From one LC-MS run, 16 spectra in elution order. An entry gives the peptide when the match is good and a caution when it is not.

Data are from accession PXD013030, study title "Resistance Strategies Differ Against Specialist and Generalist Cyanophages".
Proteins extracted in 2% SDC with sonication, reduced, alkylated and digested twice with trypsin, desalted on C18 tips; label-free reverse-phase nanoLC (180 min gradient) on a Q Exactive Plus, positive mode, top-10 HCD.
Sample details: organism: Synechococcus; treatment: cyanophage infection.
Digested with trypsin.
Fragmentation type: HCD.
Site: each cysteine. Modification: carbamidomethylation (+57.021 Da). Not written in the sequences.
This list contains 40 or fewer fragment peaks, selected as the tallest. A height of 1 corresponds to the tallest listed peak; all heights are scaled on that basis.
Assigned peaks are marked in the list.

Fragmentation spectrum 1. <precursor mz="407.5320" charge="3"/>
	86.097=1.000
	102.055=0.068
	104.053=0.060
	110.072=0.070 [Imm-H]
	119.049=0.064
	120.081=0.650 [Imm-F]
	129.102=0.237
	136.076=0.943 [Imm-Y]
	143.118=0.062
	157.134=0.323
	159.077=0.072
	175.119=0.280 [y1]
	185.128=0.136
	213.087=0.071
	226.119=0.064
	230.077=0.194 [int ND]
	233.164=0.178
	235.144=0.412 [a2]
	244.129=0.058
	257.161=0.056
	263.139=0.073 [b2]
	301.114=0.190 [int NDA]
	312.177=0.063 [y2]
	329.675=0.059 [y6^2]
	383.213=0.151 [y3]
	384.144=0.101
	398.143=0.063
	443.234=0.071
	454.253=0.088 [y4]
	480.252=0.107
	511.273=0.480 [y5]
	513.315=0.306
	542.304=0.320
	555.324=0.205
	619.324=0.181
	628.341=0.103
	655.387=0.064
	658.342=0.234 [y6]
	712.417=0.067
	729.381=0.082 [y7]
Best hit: YVNDAFGAAHR
Certainty: 99%
Next best: none
Modified residues: none
Monoisotopic mass: 1219.5734 Da
Share of listed intensity explained: 50%
Bond coverage: 8 of 10
Observed mass: 1219.574 Da
Termini: one end was not made by the enzyme

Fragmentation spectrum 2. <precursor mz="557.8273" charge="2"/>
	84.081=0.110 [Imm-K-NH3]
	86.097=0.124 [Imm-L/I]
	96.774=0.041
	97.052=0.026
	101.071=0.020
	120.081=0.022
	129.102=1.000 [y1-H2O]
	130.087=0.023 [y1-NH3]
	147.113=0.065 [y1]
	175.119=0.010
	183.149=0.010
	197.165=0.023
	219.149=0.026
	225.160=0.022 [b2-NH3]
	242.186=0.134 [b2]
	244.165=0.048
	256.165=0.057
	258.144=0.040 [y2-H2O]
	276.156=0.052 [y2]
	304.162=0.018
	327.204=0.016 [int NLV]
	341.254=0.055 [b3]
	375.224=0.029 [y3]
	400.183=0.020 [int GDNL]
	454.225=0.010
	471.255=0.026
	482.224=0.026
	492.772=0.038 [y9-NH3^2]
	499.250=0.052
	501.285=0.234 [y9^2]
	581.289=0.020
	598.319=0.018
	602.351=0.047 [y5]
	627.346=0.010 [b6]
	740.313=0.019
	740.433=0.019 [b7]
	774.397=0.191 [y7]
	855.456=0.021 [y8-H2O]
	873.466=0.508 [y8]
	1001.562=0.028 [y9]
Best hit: IKVGDNLVEK
Certainty: 99%
Next best: none
Modified residues: none
Monoisotopic mass: 1113.6394 Da
Share of listed intensity explained: 85%
Bond coverage: 8 of 9
Observed mass: 1113.640 Da
Termini: one end was not made by the enzyme

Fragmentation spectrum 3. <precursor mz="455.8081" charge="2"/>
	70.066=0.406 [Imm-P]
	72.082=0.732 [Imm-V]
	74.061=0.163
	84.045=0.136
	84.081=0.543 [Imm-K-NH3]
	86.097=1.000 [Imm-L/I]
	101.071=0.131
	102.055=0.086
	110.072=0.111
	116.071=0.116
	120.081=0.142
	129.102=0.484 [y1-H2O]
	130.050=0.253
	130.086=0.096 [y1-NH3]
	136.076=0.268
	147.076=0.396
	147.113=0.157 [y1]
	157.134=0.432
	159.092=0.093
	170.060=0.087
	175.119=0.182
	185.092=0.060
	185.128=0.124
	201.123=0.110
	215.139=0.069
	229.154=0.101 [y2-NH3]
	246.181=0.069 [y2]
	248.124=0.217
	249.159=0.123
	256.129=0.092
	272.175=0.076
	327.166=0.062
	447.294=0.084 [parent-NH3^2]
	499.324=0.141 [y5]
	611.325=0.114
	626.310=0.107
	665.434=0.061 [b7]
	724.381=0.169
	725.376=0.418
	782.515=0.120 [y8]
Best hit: KGLLPGVVK
Certainty: 70%
Next best: none
Observed mass: 909.602 Da

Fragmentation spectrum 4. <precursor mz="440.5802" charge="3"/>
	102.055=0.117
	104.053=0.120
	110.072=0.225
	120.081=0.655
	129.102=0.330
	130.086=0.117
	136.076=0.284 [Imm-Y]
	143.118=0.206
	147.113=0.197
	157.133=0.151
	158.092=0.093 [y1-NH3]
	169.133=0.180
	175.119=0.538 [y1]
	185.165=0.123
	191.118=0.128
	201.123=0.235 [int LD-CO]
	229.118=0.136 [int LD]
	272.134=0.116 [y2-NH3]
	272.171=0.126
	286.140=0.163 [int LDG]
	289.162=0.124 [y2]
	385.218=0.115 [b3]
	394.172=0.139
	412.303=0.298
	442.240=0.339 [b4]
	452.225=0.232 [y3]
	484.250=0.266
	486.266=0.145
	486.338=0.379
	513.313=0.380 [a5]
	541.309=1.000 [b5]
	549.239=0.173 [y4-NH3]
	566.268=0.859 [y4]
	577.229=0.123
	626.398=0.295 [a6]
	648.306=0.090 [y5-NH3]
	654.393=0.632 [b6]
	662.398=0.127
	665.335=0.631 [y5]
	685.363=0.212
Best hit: RLDGVIVNYNR as its M+1 isotope
Certainty: 99%
Next best: none
Modified residues: none
Monoisotopic mass: 1317.7153 Da
Share of listed intensity explained: 60%
Bond coverage: 8 of 10
Observed mass: 1318.719 Da (M+1 peak)

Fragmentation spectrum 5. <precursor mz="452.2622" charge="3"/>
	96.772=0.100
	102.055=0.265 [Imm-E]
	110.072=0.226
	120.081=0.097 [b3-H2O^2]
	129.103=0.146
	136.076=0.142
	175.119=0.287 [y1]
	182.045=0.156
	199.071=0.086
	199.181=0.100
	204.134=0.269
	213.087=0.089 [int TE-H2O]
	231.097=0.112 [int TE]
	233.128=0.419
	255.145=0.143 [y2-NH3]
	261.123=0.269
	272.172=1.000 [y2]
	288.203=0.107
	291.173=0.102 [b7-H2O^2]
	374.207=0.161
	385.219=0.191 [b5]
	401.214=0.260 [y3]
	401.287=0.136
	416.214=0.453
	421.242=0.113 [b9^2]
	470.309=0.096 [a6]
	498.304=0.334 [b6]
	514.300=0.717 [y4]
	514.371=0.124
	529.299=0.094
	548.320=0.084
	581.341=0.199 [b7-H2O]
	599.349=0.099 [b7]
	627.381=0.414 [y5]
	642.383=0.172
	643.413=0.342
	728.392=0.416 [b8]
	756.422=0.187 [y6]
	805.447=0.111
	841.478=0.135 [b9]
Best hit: K[Methyl]GGAGITELLEPR
Certainty: 40%
Next best: none
Observed mass: 1353.765 Da

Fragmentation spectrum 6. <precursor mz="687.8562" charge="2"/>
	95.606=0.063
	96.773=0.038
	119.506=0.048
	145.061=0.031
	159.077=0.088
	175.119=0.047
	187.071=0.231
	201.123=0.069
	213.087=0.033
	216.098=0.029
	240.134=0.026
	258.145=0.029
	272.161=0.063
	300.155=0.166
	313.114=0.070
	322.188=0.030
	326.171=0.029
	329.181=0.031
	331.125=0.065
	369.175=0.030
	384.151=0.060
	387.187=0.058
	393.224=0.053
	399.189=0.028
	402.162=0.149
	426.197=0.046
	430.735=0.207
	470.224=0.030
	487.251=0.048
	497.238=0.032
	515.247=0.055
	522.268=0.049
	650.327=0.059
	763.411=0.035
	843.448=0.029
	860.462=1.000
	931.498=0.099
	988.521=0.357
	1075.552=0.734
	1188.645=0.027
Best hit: none found
Observed mass: 1373.698 Da

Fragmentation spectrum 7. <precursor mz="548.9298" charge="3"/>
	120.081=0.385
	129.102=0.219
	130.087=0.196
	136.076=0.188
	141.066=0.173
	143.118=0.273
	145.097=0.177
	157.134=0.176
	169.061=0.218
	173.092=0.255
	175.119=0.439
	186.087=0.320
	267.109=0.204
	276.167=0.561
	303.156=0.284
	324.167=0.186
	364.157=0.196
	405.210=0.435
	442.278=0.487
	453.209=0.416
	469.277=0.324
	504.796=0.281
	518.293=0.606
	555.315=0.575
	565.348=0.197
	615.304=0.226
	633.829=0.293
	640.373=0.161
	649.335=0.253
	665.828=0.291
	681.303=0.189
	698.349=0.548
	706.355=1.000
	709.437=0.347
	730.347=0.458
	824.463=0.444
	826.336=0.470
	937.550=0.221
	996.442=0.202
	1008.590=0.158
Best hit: no reliable match
Observed mass: 1643.768 Da

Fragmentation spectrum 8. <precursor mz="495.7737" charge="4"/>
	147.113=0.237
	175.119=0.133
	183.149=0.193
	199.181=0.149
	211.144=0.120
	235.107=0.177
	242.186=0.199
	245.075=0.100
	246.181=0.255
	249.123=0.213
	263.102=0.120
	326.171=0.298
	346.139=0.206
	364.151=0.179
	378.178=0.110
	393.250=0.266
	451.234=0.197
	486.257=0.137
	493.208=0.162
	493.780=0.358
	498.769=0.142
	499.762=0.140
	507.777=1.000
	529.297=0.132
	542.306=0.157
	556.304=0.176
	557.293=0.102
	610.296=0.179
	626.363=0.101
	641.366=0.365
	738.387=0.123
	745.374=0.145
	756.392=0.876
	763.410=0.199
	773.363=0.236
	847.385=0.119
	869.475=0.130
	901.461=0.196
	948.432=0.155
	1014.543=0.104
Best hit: unidentified
Observed mass: 1979.066 Da

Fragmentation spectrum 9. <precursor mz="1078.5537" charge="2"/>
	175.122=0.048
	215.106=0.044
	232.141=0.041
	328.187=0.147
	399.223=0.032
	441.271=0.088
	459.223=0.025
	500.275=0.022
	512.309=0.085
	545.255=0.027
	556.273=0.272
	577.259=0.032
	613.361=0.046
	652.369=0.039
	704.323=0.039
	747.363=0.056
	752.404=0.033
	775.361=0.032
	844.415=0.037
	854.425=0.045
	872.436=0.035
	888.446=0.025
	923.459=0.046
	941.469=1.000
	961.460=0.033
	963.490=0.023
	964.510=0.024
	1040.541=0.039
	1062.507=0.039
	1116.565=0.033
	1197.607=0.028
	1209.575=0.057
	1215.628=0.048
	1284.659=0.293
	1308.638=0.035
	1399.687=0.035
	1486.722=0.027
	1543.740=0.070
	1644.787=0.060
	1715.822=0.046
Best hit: no peptide assigned
Observed mass: 2155.093 Da

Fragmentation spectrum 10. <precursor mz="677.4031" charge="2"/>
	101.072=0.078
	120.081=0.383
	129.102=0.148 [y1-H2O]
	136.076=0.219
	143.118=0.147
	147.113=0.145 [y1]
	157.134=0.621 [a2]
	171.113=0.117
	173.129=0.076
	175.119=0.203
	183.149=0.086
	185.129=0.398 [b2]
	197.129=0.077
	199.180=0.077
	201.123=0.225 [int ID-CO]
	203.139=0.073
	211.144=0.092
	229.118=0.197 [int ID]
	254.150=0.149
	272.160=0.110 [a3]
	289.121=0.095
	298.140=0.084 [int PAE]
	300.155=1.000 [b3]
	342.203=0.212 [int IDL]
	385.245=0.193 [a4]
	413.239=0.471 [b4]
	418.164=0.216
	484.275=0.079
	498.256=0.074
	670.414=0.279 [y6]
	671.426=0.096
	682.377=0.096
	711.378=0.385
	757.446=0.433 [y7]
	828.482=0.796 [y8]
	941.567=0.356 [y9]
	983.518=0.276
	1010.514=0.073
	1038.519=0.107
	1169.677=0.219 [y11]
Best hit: AIDLLASPAELLK
Certainty: 99%
Next best: none
Modified residues: none
Monoisotopic mass: 1352.7915 Da
Share of listed intensity explained: 64%
Bond coverage: 7 of 12
Observed mass: 1352.792 Da
Termini: one end was not made by the enzyme

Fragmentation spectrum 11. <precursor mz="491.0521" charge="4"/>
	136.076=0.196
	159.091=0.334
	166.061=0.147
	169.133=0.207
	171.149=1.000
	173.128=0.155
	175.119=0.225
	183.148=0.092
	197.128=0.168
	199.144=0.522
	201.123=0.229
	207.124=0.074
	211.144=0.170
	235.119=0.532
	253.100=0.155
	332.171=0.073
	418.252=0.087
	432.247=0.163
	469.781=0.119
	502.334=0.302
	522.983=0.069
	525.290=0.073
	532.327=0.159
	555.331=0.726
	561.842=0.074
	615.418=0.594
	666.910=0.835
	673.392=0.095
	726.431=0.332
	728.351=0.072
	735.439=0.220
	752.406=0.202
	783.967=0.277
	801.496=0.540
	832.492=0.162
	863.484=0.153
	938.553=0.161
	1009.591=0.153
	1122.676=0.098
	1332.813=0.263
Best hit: not identified
Observed mass: 1960.179 Da

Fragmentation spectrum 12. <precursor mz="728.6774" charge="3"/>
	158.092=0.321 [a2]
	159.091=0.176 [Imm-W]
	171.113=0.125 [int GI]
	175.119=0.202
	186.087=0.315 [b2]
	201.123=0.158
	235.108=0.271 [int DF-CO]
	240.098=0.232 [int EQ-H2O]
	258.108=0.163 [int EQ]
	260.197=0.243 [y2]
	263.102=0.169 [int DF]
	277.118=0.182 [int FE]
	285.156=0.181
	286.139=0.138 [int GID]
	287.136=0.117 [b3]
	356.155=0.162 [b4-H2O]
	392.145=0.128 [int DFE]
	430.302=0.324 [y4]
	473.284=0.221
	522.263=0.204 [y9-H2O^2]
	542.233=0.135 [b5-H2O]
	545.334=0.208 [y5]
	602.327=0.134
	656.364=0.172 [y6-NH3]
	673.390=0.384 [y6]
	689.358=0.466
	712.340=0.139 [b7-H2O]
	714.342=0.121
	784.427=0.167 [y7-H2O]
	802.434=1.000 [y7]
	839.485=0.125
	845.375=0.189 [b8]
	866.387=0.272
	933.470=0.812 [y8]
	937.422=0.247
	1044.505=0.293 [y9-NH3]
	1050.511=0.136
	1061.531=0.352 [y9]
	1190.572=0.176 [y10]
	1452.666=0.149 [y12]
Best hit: NATSWGIDFEQMEQDGLLK as its M+2 isotope
Certainty: 99%
Next best: none
Modified residues: none
Monoisotopic mass: 2181.0048 Da
Share of listed intensity explained: 77%
Bond coverage: 12 of 18
Observed mass: 2183.010 Da (M+2 peak)

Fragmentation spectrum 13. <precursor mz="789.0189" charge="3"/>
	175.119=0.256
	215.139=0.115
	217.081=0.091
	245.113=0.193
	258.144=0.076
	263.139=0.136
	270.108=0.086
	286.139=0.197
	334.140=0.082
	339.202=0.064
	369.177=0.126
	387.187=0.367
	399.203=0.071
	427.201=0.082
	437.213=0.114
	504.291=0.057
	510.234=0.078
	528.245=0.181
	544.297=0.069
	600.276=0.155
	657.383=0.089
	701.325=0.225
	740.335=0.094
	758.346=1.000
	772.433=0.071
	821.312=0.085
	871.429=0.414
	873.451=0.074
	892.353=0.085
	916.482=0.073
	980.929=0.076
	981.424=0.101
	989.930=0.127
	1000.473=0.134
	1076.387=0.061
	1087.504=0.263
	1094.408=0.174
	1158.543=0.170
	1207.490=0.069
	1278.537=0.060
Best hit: no confident match
Observed mass: 2364.035 Da

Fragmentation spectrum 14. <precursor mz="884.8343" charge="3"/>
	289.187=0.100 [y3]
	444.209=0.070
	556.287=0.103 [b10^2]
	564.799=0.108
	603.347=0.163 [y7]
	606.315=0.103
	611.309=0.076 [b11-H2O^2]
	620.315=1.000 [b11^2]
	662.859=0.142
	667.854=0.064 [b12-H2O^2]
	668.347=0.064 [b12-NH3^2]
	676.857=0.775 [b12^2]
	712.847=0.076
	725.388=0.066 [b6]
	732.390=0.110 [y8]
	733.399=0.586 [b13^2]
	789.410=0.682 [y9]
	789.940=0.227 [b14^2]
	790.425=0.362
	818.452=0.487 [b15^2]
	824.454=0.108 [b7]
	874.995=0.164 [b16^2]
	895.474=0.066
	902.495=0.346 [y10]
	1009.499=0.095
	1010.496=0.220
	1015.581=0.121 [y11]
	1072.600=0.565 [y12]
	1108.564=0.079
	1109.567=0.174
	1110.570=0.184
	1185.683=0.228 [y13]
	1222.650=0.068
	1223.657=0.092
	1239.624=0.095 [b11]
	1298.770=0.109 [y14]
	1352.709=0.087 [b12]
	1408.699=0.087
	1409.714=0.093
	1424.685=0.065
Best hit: RLGHNFVGTEQILLGLIGEGTGVAAK as its M+2 isotope
Certainty: 99%
Next best: none
Modified residues: none
Monoisotopic mass: 2649.4602 Da
Share of listed intensity explained: 75%
Bond coverage: 13 of 25
Observed mass: 2651.481 Da (M+2 peak)

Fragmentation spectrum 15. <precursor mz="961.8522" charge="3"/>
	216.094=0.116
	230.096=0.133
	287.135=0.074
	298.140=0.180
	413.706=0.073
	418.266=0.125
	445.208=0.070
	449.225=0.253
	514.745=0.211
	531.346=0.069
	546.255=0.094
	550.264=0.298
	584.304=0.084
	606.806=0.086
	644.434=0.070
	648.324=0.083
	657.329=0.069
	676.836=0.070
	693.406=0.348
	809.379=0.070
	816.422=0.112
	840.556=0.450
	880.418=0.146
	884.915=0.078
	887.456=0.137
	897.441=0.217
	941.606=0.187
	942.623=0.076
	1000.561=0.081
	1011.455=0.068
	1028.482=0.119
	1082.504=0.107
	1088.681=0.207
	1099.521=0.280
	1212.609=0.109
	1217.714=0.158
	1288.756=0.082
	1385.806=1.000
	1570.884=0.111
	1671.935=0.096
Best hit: no peptide assigned
Observed mass: 2882.535 Da

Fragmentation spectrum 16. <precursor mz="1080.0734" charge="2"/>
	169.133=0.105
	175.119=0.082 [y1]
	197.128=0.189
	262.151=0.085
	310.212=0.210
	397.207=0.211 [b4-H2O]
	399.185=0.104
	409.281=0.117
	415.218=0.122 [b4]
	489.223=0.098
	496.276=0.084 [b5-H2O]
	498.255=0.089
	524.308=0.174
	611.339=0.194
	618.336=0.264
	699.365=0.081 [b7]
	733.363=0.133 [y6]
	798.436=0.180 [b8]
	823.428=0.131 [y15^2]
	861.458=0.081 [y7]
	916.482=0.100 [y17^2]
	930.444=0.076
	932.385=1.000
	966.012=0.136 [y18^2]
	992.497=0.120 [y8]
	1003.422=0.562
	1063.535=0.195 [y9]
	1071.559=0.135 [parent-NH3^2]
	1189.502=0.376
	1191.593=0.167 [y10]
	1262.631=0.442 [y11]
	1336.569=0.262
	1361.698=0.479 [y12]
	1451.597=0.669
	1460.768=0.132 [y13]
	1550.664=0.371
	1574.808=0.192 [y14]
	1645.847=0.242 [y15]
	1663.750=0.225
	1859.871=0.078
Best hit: LDVSVANVVAQAMKE[Methyl]WATGR
Certainty: 80%
Next best: none
Observed mass: 2158.132 Da